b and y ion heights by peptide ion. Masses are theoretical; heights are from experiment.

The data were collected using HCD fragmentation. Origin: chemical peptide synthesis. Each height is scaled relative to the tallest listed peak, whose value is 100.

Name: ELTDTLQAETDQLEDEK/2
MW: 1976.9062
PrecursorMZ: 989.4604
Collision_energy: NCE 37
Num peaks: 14
147.1128 56 y1+
243.1339 95 b2+
276.1554 50 y2+
344.1816 27 b3+
391.1823 96 y3+
459.2086 40 b4+
520.2249 100 y4+
560.2562 32 b5+
633.3090 64 y5+
761.3676 40 y6+
876.3945 43 y7+
977.4422 40 y8+
1106.4847 39 y9+
1177.5219 54 y10+

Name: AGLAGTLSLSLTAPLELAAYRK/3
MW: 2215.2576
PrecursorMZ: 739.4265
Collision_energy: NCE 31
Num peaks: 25
129.0659 5 b2+
147.1128 13 y1+
242.1499 77 b3+
313.1870 27 b4+
466.2773 8 y3+
471.2562 8 b6+
530.8111 37 y9++
537.3143 12 y4+
566.3297 26 y10++
608.3515 22 y5+
616.8535 8 y11++
716.9116 31 y13++
721.4355 17 y6+
773.4536 26 y14++
816.9696 72 y15++
850.4781 18 y7+
873.5117 39 y16++
924.0355 12 y17++
952.5462 62 y18++
963.5622 10 y8+
988.0648 31 y19++
1060.6150 100 y9+
1131.6521 25 y10+
1232.6997 32 y11+
1432.8158 14 y13+

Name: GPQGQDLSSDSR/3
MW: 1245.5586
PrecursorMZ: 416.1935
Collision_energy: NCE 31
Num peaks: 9
155.0815 26 b2+
175.1190 24 y1+
262.1510 100 y2+
283.1401 9 b3+
377.1779 20 y3+
551.2420 36 y5+
583.2471 8 b6+
664.3260 11 y6+
779.3530 11 y7+

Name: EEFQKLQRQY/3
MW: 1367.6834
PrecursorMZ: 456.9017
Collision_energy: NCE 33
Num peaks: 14
182.0812 10 y1+
310.1397 3 y2+
354.1954 1 y5++
388.2029 1 b6++
418.2429 68 y6++
466.2408 39 y3+
482.2722 22 y7++
530.2827 9 b8++
555.8063 48 y8++
594.2994 98 y4+
620.3276 5 y9++
707.3835 100 y5+
835.4785 55 y6+
963.5370 5 y7+